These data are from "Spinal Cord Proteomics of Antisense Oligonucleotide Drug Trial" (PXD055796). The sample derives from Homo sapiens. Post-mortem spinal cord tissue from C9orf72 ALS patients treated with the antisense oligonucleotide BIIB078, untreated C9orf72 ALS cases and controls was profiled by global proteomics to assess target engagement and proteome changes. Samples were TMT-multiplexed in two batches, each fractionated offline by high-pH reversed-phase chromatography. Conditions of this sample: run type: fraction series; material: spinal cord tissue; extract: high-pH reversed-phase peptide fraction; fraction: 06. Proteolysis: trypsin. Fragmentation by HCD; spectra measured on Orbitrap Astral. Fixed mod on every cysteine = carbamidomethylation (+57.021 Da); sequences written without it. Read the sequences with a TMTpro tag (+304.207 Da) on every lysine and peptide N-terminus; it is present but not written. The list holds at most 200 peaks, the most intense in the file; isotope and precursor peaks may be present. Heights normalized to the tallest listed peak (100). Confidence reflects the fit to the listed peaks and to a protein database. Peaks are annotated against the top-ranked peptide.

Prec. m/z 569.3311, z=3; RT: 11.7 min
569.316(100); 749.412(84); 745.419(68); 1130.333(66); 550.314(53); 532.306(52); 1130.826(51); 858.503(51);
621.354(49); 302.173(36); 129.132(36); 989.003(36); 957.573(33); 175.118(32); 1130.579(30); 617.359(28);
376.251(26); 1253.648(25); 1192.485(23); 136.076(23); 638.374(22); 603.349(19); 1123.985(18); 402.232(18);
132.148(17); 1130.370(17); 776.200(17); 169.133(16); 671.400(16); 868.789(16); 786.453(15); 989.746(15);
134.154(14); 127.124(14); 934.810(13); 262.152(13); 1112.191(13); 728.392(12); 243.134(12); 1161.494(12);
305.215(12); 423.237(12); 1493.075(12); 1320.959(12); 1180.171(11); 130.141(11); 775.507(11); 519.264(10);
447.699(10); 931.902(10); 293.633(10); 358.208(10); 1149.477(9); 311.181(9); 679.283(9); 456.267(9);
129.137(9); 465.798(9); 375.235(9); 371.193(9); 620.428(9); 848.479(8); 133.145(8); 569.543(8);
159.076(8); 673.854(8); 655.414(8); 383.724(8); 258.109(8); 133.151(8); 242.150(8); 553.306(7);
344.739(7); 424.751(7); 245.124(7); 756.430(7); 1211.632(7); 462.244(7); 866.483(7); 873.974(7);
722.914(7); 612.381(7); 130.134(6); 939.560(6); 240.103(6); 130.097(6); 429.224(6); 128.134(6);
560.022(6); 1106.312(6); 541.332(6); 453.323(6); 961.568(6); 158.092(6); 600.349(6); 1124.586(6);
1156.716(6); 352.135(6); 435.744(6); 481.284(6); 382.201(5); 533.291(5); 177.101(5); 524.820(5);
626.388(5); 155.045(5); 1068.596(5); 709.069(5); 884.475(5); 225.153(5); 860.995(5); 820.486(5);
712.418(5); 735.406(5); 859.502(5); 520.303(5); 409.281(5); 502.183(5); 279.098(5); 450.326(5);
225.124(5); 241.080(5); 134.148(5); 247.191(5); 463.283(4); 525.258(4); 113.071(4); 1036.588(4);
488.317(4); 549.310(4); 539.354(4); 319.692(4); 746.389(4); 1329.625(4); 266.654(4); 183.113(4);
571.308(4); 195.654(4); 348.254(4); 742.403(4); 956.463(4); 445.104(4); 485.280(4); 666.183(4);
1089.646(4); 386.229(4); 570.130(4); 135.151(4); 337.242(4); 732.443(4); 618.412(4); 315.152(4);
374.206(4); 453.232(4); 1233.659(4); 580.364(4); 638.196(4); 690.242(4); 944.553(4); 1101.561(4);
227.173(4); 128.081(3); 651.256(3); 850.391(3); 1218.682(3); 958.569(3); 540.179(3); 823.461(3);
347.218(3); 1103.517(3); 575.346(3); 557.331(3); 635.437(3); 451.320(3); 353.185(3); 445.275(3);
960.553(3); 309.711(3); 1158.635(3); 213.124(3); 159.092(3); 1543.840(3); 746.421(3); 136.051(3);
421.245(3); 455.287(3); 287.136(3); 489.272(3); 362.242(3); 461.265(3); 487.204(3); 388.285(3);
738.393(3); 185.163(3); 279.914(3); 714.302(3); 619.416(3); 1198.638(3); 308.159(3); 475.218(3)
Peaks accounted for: 175.118 (y1); 262.152 (y2); 375.235 (y3); 488.317 (y4); 617.359 (y5); 745.419 (y6); 858.503 (y7); 957.573 (y8); 386.229 (y10+++); 376.251 (b1); 463.283 (b2); 550.314 (b3); 621.354 (b4); 749.412 (b5); 848.479 (b6); 961.568 (b7); 158.092 (y1-NH3); 245.124 (y2-NH3); 358.208 (y3-NH3); 728.392 (y6-NH3); 421.245 (y7-NH3++); 939.560 (y8-H2O); 1068.596 (y9-NH3); 445.275 (b2-H2O); 532.306 (b3-H2O); 603.349 (b4-H2O); 348.254 (a1); 820.486 (a6); 287.136 (int SAQ); 371.193 (int LQE); 305.215 (intact tag); 127.124 (reporter); 128.134 (reporter); 129.132 (reporter); 129.137 (reporter); 130.134 (reporter); 130.141 (reporter); 132.148 (reporter); 133.145 (reporter); 133.151 (reporter); 134.148 (reporter); 134.154 (reporter); 135.151 (reporter); 746.421 (y6 M+1); 859.502 (y7 M+1); 958.569 (y8 M+1)
Matches:
#1 ASSAQVLQELLSR, near certain, 99%
Molecular formula: C67[13C]7H129N19[15N]2O24 | Calculated mass: 1704.9695 Da | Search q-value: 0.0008 | Protein match: Tenascin-R (TNR, Q92752) | Position in protein: 128-140 | Organism: Homo sapiens | Observed mass: 1704.971 Da